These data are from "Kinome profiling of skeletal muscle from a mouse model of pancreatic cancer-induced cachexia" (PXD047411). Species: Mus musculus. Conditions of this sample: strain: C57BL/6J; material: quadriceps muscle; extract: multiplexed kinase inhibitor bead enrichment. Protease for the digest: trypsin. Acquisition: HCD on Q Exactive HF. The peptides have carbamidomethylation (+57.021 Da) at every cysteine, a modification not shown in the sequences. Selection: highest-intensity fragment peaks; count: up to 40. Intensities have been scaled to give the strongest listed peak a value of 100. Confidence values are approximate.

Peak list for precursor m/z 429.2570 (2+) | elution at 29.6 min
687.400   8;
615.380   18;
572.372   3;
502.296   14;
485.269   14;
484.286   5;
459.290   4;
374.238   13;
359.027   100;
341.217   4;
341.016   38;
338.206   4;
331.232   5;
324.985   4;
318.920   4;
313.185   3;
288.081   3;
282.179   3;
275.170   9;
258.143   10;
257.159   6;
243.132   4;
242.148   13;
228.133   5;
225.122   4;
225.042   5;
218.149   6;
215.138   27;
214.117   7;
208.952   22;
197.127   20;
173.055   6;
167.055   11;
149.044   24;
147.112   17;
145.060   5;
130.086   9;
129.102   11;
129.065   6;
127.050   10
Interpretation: EIIQVQK
Match confidence: 99%
Matched intensity: 35%
Cleavages seen: 5 of 6
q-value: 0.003
Precursor neutral mass: 856.499 Da
Fragment annotation: 129.102 is y1-H2O; 130.086 is y1-NH3; 147.112 is y1; 215.138 is a2; 225.122 is b2-H2O; 243.132 is b2; 257.159 is y2-H2O; 258.143 is y2-NH3; 275.170 is y2; 338.206 is b3-H2O; 341.217 is int(IQV); 374.238 is y3; 484.286 is y4-H2O; 485.269 is y4-NH3; 502.296 is y4; 615.380 is y5
Probably co-isolated: GDDLQAIK, charge 2, m/z 430.23; its peaks: 173.055 is b2; 288.081 is b3; 331.232 is y3; 459.290 is y4; 572.372 is y5; 687.400 is y6